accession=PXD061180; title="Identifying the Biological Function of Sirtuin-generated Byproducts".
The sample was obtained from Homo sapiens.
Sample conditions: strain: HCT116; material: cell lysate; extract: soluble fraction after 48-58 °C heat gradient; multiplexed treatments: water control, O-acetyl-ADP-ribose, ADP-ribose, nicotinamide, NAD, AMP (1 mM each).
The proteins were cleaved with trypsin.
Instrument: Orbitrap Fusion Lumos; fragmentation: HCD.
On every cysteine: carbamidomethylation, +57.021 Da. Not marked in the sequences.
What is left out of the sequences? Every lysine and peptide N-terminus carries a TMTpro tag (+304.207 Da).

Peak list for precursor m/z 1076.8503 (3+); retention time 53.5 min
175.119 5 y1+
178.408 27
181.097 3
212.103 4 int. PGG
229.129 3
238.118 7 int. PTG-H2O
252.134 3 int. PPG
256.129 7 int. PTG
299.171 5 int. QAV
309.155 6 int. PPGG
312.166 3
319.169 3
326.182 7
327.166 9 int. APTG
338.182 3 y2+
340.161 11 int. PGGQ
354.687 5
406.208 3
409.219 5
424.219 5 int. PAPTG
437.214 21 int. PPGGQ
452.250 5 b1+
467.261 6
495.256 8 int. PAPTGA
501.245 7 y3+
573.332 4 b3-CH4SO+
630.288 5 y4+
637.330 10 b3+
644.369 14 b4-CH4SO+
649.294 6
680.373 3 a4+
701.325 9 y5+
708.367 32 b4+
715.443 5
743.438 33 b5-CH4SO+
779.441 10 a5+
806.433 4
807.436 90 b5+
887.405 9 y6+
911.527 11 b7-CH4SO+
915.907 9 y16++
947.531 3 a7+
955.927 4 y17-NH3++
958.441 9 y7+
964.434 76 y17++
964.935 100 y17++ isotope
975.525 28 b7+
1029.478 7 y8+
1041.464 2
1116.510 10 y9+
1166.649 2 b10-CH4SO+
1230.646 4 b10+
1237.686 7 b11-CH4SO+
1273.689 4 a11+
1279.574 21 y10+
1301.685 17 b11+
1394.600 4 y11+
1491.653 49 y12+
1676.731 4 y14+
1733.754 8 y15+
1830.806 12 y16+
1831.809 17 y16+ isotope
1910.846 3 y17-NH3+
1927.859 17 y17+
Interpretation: M[Oxidation]GQAVPAPTGAPPGGQPDYSAAWAEYYR
Confidence: almost certain
Not ruled out: none close
Mods: oxidation on M1 | Molecular formula: C139[13C]7H211N35[15N]2O44S | Error: -0.5 ppm | Intensity explained: 90% | Protein match: Far upstream element-binding protein 1 (FUBP1, Q96AE4) | Protein positions: 593-620 | Taxon: Homo sapiens | Stretches of unproven order: G2-Q3, P6-A7, P8-G10, G15-Q16